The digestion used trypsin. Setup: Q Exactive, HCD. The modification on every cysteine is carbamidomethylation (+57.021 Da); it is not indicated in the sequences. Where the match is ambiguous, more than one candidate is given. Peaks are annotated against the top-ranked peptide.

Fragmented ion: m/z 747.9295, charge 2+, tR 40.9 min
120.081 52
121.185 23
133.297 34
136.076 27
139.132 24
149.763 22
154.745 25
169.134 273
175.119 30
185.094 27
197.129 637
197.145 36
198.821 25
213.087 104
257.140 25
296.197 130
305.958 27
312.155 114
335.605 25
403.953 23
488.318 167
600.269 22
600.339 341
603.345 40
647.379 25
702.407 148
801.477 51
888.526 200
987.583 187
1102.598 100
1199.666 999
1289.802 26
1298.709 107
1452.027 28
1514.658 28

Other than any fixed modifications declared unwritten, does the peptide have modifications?
Yes. To be listed: deamidation on N5.

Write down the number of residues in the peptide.
The peptide has 14 residues.

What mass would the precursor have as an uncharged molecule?
It is 1493.844 Da, since (m/z − 1.00728) × 2 gives that value.

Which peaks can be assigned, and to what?
a2 = 169.134, y1 = 175.119, internal PN(deam)-CO = 185.094, b2 = 197.129, internal PN(deam) = 213.087, b3 = 296.197, internal VPN(deam) = 312.155, y4 = 488.318, y11 2+ = 600.339, y5 = 603.345, y6 = 702.407, y7 = 801.477, y8 = 888.526, y9 = 987.583, y10 = 1102.598, y11 = 1199.666, y12 = 1298.709

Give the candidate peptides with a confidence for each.
VPVPN(deam)VSVVDLTVR, firm